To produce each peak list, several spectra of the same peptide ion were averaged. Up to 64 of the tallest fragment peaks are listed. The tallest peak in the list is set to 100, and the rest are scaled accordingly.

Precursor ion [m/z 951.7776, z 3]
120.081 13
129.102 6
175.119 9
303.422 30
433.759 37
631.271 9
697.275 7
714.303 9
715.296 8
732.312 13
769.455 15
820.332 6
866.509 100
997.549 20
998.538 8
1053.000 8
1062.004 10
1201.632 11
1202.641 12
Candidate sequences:
- QGGSSDVTPN[Deamidated]GFSAMNTGFMPPLAAIER: 75%
- QGGSSDVTPNGFSAMN[Deamidated]TGFMPPLAAIER: 15%
Peak identities for the leading candidate: 175.119 = y1, 769.455 = y7, 866.509 = y8, 433.759 = y8²⁺, 997.549 = y9, 1201.632 = y11, 631.271 = b7, 732.312 = b8, 1053.000 = y20-NH3²⁺, 714.303 = b8-H2O, 715.296 = b8-NH3, 120.081 = imm(F), 998.538 = y9 M+1, 1202.641 = y11 M+1

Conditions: The sample was prepared from Escherichia coli. Frag. method: HCD.